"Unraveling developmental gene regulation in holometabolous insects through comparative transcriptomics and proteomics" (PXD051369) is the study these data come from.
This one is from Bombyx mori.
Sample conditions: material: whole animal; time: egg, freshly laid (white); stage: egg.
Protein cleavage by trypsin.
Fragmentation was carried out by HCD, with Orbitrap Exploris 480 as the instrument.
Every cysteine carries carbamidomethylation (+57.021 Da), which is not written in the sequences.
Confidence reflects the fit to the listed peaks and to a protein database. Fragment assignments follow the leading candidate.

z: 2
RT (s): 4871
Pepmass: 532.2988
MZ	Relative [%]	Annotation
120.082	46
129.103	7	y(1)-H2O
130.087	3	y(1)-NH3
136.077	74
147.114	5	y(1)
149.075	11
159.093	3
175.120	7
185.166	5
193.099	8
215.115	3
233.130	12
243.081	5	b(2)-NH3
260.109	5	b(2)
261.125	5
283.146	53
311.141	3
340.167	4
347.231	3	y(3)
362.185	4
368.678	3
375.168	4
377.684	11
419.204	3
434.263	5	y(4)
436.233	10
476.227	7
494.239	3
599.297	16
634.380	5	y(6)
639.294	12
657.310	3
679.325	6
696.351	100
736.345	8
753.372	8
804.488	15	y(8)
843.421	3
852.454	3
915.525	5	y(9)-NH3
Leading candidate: MQGLSLSSLK
Match probability: 90%
Molecular formula: C45H82N12O15S; Theoretical neutral mass: 1062.5743 Da